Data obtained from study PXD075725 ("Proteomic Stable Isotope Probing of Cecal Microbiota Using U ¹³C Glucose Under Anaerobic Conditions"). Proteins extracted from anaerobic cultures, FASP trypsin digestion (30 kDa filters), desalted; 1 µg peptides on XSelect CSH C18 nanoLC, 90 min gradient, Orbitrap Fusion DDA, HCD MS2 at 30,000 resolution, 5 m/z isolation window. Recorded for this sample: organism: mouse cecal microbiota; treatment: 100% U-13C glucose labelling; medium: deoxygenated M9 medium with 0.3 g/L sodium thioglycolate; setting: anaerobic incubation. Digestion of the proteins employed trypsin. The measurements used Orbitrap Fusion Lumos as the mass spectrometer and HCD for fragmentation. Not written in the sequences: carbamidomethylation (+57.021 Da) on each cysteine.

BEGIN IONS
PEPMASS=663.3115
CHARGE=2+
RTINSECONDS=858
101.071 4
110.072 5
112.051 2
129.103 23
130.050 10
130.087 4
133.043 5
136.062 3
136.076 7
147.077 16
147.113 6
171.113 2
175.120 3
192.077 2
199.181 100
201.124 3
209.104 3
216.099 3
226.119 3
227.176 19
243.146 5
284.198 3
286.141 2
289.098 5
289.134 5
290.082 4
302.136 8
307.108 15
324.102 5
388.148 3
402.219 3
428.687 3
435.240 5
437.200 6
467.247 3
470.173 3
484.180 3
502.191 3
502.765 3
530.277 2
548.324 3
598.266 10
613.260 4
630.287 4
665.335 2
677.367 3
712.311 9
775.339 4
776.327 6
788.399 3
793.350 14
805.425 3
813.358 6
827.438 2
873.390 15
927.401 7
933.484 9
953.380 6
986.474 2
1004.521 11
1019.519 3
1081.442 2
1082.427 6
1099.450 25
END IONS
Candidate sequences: {"IIGDNTNKYCQ": 0.99}
Modifications: only the fixed ones
Calculated monoisotopic mass: 1324.6082 Da
Mass error: +0.2 ppm
Explained intensity: 59%
Bonds covered: 9 of 10
Observed mass: 1324.608 Da
Peptide ends: one end was not made by the enzyme
Order taken from the database: none
Annotated peaks: 101.07: Imm-Q; 130.05: y1-NH3; 133.04: Imm-C(cam); 136.08: Imm-Y; 147.08: y1; 171.11: int(IG); 199.18: a2; 216.10: int(NT); 227.18: b2; 243.15: int(NK); 284.20: b3; 286.14: int(IGD); 289.10: y2-H2O; 290.08: y2-NH3; 307.11: y2; 324.10: int(YC); 388.15: int(GDNT); 470.17: y3; 598.27: y4; 712.31: y5; 813.36: y6; 927.40: y7; 1019.52: b9; 1081.44: y9-H2O; 1082.43: y9-NH3; 1099.45: y9